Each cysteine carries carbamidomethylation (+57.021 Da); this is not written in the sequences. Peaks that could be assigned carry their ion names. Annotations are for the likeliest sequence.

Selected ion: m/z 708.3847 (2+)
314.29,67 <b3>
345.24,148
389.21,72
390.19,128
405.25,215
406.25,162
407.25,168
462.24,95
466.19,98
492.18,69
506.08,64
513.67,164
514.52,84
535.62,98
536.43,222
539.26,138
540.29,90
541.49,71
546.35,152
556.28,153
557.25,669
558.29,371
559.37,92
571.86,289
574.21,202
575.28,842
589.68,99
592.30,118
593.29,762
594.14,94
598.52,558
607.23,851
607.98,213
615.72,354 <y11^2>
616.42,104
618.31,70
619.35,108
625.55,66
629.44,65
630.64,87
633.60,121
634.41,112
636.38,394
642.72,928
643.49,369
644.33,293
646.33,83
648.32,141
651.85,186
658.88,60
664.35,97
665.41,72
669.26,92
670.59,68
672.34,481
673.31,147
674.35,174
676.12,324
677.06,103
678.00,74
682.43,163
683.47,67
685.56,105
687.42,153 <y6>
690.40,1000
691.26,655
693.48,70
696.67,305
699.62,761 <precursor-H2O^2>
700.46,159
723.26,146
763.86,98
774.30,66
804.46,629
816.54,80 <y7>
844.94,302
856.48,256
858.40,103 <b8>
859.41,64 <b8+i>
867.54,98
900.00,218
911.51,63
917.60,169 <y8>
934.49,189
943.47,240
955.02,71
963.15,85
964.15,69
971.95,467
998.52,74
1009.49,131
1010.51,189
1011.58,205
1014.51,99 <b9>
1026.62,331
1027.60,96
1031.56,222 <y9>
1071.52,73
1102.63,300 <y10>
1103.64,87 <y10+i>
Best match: GKQANTEERKAAL (confidence 0.99)
Modified residues: none | Calculated monoisotopic mass: 1414.7528 Da | Explained intensity: 11% | Taxon: Homo sapiens | Neutral mass: 1414.755 Da | Cleavage: one end was not made by the enzyme | Residues the ladder does not order: G1-K2, K10-L13

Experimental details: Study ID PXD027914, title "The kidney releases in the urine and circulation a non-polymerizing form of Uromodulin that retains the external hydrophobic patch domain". The sample comes from Homo sapiens. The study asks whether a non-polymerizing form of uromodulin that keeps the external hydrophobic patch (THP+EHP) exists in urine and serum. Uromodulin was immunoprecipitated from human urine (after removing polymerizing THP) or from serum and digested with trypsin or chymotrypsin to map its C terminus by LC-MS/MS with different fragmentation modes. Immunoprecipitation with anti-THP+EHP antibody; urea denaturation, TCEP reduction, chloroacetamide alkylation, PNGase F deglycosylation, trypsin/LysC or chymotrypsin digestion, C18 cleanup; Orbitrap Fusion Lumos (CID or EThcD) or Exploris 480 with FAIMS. Experimental condition: method: Orbitrap Fusion Lumos, chymotrypsin digest, CID. Peptides were produced with chymotrypsin as the protease. Acquired with CID fragmentation. Fragments were measured at unit resolution, so match them within 0.5 m/z.